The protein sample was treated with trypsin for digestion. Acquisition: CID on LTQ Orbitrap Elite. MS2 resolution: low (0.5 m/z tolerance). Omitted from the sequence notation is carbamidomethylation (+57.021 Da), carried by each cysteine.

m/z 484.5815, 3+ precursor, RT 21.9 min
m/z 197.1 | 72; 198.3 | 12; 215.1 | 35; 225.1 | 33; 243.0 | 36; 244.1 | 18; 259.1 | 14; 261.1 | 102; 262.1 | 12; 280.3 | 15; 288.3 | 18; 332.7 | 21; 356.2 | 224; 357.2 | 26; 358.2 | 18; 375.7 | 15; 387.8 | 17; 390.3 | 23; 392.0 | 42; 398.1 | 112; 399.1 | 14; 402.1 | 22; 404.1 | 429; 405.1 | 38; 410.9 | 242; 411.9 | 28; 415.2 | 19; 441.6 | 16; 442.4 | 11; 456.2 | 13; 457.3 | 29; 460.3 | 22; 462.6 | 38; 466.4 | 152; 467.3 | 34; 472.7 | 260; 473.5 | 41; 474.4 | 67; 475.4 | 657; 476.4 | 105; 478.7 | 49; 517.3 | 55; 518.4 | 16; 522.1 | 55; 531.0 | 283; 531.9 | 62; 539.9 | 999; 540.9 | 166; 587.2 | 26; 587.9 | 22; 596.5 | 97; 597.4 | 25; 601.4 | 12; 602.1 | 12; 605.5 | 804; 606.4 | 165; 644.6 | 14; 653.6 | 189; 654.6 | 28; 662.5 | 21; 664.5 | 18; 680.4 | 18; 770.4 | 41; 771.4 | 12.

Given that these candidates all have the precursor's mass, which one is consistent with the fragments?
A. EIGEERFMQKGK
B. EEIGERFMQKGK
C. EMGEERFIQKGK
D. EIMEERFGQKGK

D: EIMEERFGQKGK. Count of matched b and y ions: 6 for A, 7 for B, 5 for C and 11 for D.

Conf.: 0.99
Peak annotations: 215.1 a2; 225.1 b2-H2O; 332.7 y6²⁺; 356.2 b3-H2O; 357.2 b3-H2O isotope; 404.1 y10³⁺; 410.9 y7²⁺; 460.3 y4; 466.4 y8-H2O²⁺; 475.4 y8²⁺; 517.3 y5; 518.4 y5 isotope; 531.0 y9-H2O²⁺; 539.9 y9²⁺; 596.5 y10-H2O²⁺; 605.5 y10²⁺; 653.6 b11²⁺; 770.4 b6-H2O; 771.4 b6-H2O isotope